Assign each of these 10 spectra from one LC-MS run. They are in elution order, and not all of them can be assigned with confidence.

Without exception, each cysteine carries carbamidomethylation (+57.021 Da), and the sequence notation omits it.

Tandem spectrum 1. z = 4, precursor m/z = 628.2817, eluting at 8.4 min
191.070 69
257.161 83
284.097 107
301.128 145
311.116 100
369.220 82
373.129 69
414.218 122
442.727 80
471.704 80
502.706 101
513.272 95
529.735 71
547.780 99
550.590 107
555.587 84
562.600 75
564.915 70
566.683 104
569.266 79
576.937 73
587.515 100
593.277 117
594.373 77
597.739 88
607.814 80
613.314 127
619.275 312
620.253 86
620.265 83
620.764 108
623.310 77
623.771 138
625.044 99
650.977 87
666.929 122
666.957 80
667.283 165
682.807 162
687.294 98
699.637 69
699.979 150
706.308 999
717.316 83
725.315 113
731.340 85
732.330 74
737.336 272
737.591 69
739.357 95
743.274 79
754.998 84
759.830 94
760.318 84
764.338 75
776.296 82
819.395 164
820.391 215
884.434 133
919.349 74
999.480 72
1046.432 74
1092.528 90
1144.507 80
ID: YHLVDKEHDSGEGSHISGQSN[+0.9840]GR, probability 80% / YHLVDKEHDSGEGSHISGQ[+0.9840]SNGR, probability 10%
The doubt is over which residue is modified.
Matched peaks under the best match:
* 301.13 = b2
* 414.22 = b3
* 513.27 = b4
* 569.27 = b9 2+
* 587.52 = y22 4+
* 619.28 = y6
* 623.77 = precursor-H2O 4+
* 687.29 = y14 2+
* 699.64 = y20 3+
* 706.31 = y7
* 725.32 = b13-H2O 2+
* 737.34 = y21 3+
* 760.32 = b21 3+
* 819.40 = y8

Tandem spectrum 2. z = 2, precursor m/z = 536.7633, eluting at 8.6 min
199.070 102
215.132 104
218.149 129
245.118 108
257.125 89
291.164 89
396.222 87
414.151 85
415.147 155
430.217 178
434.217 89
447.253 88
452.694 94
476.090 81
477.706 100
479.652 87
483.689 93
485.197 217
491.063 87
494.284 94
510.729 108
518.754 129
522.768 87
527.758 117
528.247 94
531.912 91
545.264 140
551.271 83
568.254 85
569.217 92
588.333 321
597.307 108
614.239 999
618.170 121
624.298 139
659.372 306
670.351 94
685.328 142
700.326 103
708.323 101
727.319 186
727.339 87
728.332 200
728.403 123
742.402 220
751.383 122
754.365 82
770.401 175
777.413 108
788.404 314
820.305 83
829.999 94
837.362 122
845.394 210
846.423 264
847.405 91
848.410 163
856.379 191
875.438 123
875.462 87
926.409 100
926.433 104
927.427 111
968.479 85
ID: QS[-18.0106]SEAEIQAK, probability 60% / QSS[-18.0106]EAEIQAK, probability 15% / QSSE[-18.0106]AEIQAK, probability 15%
The doubt is over which residue is modified.
Matched peaks under the best match:
* 218.15 = y2
* 257.13 = a3
* 485.20 = b5
* 527.76 = precursor-H2O 2+
* 528.25 = precursor-NH3 2+
* 588.33 = y5
* 614.24 = b6
* 659.37 = y6
* 727.32 = b7
* 770.40 = y7-H2O
* 788.40 = y7
* 837.36 = b8-H2O
* 875.44 = y8
* 926.43 = b9
* 927.43 = y9-NH3

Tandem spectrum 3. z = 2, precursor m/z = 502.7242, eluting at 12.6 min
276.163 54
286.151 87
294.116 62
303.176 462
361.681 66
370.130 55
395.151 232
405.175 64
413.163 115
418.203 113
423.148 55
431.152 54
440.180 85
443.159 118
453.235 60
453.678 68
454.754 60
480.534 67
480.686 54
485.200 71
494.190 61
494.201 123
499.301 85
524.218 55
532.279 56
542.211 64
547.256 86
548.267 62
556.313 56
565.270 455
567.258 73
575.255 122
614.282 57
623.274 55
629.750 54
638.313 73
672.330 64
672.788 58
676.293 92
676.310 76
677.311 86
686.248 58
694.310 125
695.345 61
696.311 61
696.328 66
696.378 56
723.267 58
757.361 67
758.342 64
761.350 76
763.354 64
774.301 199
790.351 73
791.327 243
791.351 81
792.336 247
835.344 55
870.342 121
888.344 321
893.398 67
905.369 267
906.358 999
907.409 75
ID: VD[-18.0106]NEFDQR, probability 90%
Matched peaks:
* 286.15 = y2-NH3
* 303.18 = y2
* 418.20 = y3
* 423.15 = b4-NH3
* 440.18 = b4
* 547.26 = y4-H2O
* 565.27 = y4
* 694.31 = y5
* 790.35 = y6-H2O
* 791.33 = y6-NH3
* 792.34 = y6-NH3 isotope
* 888.34 = y7-NH3
* 905.37 = y7

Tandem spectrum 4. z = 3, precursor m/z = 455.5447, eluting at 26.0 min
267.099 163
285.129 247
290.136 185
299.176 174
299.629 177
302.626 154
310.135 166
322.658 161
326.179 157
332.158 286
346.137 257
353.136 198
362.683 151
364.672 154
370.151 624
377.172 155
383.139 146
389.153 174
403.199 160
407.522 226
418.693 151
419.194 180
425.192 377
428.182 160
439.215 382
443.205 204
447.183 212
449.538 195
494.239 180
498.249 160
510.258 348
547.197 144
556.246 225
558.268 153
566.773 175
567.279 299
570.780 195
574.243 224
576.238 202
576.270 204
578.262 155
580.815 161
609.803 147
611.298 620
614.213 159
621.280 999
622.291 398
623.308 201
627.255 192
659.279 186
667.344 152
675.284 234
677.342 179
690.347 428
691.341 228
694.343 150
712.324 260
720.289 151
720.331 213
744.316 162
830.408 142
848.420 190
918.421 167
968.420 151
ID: TMHFGTPT[-18.0106]AYEK, probability 65% / TMHFGT[-18.0106]PTAYEK, probability 5% / something unlisted, probability 30%
The doubt is over which residue is modified.
Matched peaks under the best match:
* 370.15 = b3
* 403.20 = int FGTP
* 419.19 = b8-H2O 2+
* 439.22 = y3
* 443.21 = int HFGT
* 449.54 = precursor-H2O 3+
* 498.25 = y9 2+
* 510.26 = y4
* 558.27 = y10-NH3 2+
* 566.77 = y10 2+
* 574.24 = b5
* 576.27 = y5-NH3
* 675.28 = b6
* 690.35 = y6
* 830.41 = y8-H2O
* 848.42 = y8

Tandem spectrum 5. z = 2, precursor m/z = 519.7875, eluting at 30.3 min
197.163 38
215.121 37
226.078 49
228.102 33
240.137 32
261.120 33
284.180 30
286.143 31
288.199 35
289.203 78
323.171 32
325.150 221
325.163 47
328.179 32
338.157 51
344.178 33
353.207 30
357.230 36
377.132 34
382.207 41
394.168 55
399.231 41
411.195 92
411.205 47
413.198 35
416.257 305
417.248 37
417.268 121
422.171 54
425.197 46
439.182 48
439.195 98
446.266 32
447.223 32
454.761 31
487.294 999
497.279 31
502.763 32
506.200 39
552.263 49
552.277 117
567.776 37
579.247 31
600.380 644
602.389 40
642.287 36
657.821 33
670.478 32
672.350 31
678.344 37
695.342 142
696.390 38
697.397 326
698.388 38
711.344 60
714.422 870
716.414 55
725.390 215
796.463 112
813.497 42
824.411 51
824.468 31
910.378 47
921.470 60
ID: [-18.0106]-ENVNLAQIR, probability 75% / something unlisted, probability 25%
Matched peaks:
* 226.08 = b2
* 288.20 = y2
* 325.15 = b3
* 399.23 = y3-NH3
* 411.20 = a4
* 416.26 = y3
* 422.17 = b4-NH3
* 439.20 = b4
* 487.29 = y4
* 552.28 = b5
* 600.38 = y5
* 697.40 = y6-NH3
* 714.42 = y6
* 796.46 = y7-NH3
* 813.50 = y7

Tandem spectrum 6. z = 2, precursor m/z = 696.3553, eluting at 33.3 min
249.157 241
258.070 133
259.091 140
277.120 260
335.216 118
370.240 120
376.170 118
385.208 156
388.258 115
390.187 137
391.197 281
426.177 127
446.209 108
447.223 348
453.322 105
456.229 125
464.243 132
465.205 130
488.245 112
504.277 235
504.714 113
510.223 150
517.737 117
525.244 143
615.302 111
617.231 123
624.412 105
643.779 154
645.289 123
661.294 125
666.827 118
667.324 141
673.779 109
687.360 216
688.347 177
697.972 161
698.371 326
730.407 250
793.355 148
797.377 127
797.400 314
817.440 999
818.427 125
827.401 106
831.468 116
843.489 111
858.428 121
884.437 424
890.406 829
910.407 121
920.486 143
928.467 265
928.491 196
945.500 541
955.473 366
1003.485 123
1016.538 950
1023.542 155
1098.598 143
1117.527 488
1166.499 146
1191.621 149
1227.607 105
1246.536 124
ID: EFVAQNN[+0.9840]TVQIK, probability 35% / EFVAQN[+0.9840]NTVQIK, probability 35% / something unlisted, probability 30%
The doubt is over which residue is modified.
Matched peaks under the best match:
* 277.12 = b2
* 388.26 = y3
* 447.22 = b4
* 464.24 = y8-H2O 2+
* 687.36 = precursor-H2O 2+
* 817.44 = y7
* 928.47 = y8-NH3
* 945.50 = y8
* 1016.54 = y9
* 1227.61 = b11-H2O

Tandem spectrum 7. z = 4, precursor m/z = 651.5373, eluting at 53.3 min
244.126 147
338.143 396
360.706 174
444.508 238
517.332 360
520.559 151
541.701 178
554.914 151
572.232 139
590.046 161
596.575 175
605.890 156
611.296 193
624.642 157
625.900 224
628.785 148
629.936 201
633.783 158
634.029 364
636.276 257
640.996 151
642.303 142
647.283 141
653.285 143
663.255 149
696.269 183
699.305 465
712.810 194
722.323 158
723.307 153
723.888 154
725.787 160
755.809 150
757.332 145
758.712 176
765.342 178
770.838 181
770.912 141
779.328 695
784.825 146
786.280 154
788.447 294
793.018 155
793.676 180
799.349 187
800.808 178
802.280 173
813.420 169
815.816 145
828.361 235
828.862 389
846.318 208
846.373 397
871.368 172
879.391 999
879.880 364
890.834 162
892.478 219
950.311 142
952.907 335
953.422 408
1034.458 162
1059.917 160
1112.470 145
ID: AHEPTYFTVDCAEAGQGDVSIGIK plus a calcium ion in place of two protons (+37.947 Da), site not determined, probability 40% / something unlisted, probability 60%
Matched peaks:
* 338.14 = b3
* 517.33 = y5
* 647.28 = precursor-NH3 4+
* 699.31 = b6
* 779.33 = y15 2+
* 788.45 = y8
* 815.82 = b14 2+
* 828.36 = b7-H2O
* 828.86 = y16 2+
* 846.37 = b7
* 879.39 = y17 2+
* 952.91 = y18 2+
* 1034.46 = y19 2+

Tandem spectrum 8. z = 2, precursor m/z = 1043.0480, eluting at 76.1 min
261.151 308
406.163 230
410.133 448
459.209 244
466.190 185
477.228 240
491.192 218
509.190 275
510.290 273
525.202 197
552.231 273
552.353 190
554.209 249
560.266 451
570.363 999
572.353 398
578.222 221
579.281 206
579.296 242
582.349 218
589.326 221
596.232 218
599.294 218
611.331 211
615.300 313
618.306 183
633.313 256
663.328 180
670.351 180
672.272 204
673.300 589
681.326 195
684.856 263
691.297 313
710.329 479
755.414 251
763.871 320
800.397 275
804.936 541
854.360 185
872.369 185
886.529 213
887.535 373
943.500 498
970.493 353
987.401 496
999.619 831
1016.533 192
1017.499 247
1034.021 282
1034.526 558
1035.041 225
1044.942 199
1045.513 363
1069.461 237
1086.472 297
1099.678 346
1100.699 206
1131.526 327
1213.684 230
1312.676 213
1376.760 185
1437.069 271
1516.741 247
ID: ISFETMYDVLSTKPVLNK, probability 90%
Matched peaks:
* 261.15 = y2
* 410.13 = int MYD
* 477.23 = b4
* 560.27 = b5-H2O
* 570.36 = y5
* 691.30 = b6-H2O
* 804.94 = y14 2+
* 854.36 = b7-H2O
* 872.37 = b7
* 886.53 = y8
* 987.40 = b8
* 999.62 = y9
* 1034.02 = precursor-H2O 2+
* 1034.53 = precursor-NH3 2+
* 1086.47 = b9
* 1213.68 = y11
* 1376.76 = y12

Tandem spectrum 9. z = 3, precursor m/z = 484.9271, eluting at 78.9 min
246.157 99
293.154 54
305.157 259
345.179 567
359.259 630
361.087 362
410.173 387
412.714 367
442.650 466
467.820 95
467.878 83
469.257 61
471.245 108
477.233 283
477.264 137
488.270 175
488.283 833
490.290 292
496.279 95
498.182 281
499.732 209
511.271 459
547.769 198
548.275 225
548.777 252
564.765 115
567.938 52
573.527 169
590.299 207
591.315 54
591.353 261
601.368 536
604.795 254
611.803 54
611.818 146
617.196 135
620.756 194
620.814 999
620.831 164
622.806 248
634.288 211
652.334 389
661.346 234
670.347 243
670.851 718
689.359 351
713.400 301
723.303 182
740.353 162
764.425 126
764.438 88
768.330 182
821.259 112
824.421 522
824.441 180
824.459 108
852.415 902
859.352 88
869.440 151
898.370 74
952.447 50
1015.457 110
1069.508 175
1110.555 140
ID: IVILPDYLEIAR and a calcium ion in place of two protons (+37.947 Da), position not fixed by the fragments, probability 90%
Matched peaks:
* 246.16 = y2
* 488.28 = y4
* 601.37 = y5
* 611.82 = y10-H2O 2+
* 620.81 = y10 2+
* 661.35 = y11-H2O 2+
* 670.35 = y11 2+
* 689.36 = b6
* 764.43 = y6
* 824.42 = a7
* 852.42 = b7

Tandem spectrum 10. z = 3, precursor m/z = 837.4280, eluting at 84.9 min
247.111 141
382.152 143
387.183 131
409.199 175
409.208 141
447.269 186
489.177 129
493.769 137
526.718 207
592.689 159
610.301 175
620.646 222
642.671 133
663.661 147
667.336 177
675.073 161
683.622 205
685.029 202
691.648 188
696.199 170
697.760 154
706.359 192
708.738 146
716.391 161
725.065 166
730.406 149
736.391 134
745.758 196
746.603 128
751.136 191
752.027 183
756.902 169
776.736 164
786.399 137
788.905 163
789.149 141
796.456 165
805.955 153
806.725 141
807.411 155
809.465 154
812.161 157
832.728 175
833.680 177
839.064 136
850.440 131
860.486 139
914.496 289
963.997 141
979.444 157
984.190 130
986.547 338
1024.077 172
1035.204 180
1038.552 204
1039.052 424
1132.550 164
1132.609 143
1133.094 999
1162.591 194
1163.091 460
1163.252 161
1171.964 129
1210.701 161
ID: SVSYPSLLSHITSSLMNHPVIPM, probability 40% / something unlisted, probability 60%
Matched peaks:
* 247.11 = y2
* 788.91 = y14 2+
* 807.41 = y7
* 1132.61 = b21 2+
* 1162.59 = y21 2+
* 1163.09 = y21 2+ isotope

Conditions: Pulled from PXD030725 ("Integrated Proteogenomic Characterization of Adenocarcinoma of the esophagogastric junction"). The sample under study is from Homo sapiens. Conditions of this sample: material: esophagogastric junction tissue. Digestion was done with trypsin. The measurements were made on autoflex.